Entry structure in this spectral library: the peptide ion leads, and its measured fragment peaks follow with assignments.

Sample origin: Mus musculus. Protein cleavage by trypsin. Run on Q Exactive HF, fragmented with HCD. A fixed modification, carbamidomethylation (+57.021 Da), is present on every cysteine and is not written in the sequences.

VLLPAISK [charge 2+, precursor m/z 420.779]
120.081	39	?
129.102	24	y(1)-18
130.087	9	y(1)-17
136.076	8	?
141.102	15	int. PA-28
143.117	5	?
147.112	15	y(1)
155.117	5	?
158.092	5	?
169.097	57	int. PA
173.128	4	?
175.118	37	?
183.112	2	?
183.148	8	int. LP-28
185.164	100	a(2)
199.180	17	int. LL-28
200.102	5	?
200.138	7	?
201.123	4	y(4)-17^2
211.143	10	int. LP
213.159	60	b(2)
216.134	7	y(2)-18
221.164	9	?
222.466	4	?
227.174	7	int. LL
234.144	28	y(2)
246.179	4	?
254.160	4	?
254.186	4	?
256.128	2	?
258.162	8	y(5)^2
260.197	5	?
269.123	5	?
282.180	46	int. LPA
287.134	6	?
304.160	7	?
347.228	21	y(3)
351.202	8	?
367.270	13	?
369.211	15	int. PAIS
387.222	4	?
395.265	8	int. LLPA
417.244	19	?
418.266	9	y(4)
428.284	20	?
474.245	5	?
490.276	6	?
497.306	2	y(5)-18
500.256	10	?
515.317	72	y(5)
518.270	16	?
522.311	6	?
530.330	28	?
545.316	4	?
573.313	4	?
589.344	19	?
610.388	4	y(6)-18
617.337	16	?
628.403	48	y(6)
643.413	9	?
692.318	5	?
702.422	6	?
730.421	4	?
741.484	8	y(7)
Match probability: 0.99

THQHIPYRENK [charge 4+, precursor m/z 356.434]
122.071	15	?
129.102	100	y(1)-18
130.086	48	y(1)-17
136.075	25	imm Y
147.112	45	y(1)
158.092	13	?
161.096	12	?
166.061	8	?
167.092	20	?
173.128	8	?
175.118	54	?
183.149	15	?
188.097	24	?
195.087	24	?
208.095	15	?
216.608	13	?
220.118	17	?
221.103	42	b(2)-18
223.154	14	?
223.581	8	?
226.118	14	?
233.128	23	?
238.129	16	?
238.621	30	?
239.113	66	b(2)
246.154	17	?
248.113	20	?
249.097	31	?
249.184	24	?
252.618	13	b(4)^2
261.155	13	y(2)
266.124	27	?
285.009	37	?
285.150	28	?
286.009	99	?
287.008	24	?
304.019	16	?
325.212	22	?
331.150	8	?
339.662	15	?
349.160	13	b(3)-18
367.170	68	b(3)
374.078	16	?
385.173	30	?
395.198	19	y(6)-17^2
401.176	14	?
403.182	14	int. HQH
403.709	53	y(6)^2
417.222	14	int. PYR
431.176	19	?
432.236	31	?
471.267	22	?
476.235	25	a(4)
504.229	40	b(4)
546.282	13	?
564.242	8	?
581.268	24	?
660.308	21	int. PYREN
661.294	18	?
678.320	25	?
692.335	30	y(5)-17
709.360	48	y(5)
789.383	8	y(6)-17
806.411	20	y(6)
Match probability: 0.99

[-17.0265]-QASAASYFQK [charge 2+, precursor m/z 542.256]
120.081	55	imm F
129.102	57	y(1)-18
130.086	44	y(1)-17
131.081	30	int. AS-28
136.075	100	imm Y
147.112	47	y(1)
155.081	11	a(2)
156.077	8	?
159.076	19	int. AS
159.092	17	?
165.102	7	?
167.082	7	?
175.118	28	?
183.075	16	b(2)
201.123	10	?
215.139	9	?
223.107	12	int. SY-28
225.098	9	?
226.118	8	?
230.114	8	int. ASA
231.124	12	?
236.066	10	?
240.133	11	?
243.133	7	?
244.129	11	?
251.101	17	int. SY
251.149	7	?
252.098	14	b(3)-18
253.093	31	?
253.129	19	?
257.160	15	y(2)-18
258.144	34	y(2)-17
262.139	18	?
270.107	38	b(3)
275.171	18	y(2)
276.133	19	int. FQ
283.143	8	?
295.139	30	?
304.129	13	int. ASY-18
313.149	21	a(4)
322.141	9	int. ASY
323.134	36	b(4)-18
341.144	37	b(4)
350.143	18	?
387.200	10	?
398.170	7	int. SYF
399.233	11	?
412.180	8	b(5)
422.238	25	y(3)
481.203	7	b(6)-18
546.301	19	?
585.300	12	y(4)
616.372	12	?
631.387	23	?
659.386	25	?
672.332	39	y(5)
731.404	10	?
743.371	36	y(6)
794.458	14	?
814.418	7	?
822.448	9	?
831.487	21	?
894.462	6	?
937.478	16	?
Match probability: 0.99

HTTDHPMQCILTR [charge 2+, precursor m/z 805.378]
129.102	9	?
147.112	4	?
166.096	14	?
175.119	23	y(1)
184.192	4	?
195.088	7	?
200.139	5	?
211.118	5	a(2)
221.103	5	b(2)-18
236.063	5	?
239.113	37	b(2)
283.145	5	?
304.959	5	?
304.990	6	?
389.250	5	y(3)
389.590	4	?
437.177	19	b(4)-18
455.186	30	b(4)
564.254	17	a(5)
574.239	7	b(5)-18
592.245	18	b(5)
626.357	4	?
662.371	5	y(5)
790.432	5	y(6)
796.372	20	prec-18^2
921.450	6	y(7)
1018.513	100	y(8)
1155.568	44	y(9)
1270.592	5	y(10)
1371.646	25	y(11)
1472.685	5	y(12)
Match probability: 0.99

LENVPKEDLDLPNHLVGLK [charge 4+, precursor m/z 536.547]
120.081	13	?
129.102	21	y(1)-18
130.086	7	y(1)-17
136.075	11	?
141.102	3	?
147.112	13	y(1)
149.044	5	?
167.055	21	?
167.081	3	?
169.096	3	?
173.128	6	?
175.118	8	?
181.060	4	?
185.164	4	?
186.123	15	?
187.143	4	?
197.128	3	?
199.071	3	?
201.086	2	?
201.122	6	?
212.102	2	?
215.138	20	a(2)
217.081	13	?
223.063	5	?
226.081	5	?
226.154	7	?
229.117	3	?
233.163	3	?
239.093	9	?
243.133	10	b(2)
244.092	7	?
245.076	30	?
258.143	5	?
261.158	3	?
276.155	4	?
281.050	8	?
299.060	100	?
303.177	2	?
304.962	3	?
317.216	5	y(3)
344.975	9	?
357.175	4	b(3)
358.159	10	?
359.027	12	?
415.035	31	?
416.283	5	y(4)
439.264	7	y(8)^2
462.243	3	?
470.224	4	?
495.809	2	y(9)^2
503.105	6	?
529.351	5	?
616.375	33	?
662.347	3	?
666.433	2	y(6)
698.332	10	?
715.442	18	?
731.415	3	?
780.467	2	y(7)
811.417	4	?
812.406	2	?
828.527	8	?
877.523	12	y(8)
990.608	2	y(9)
Match probability: 0.99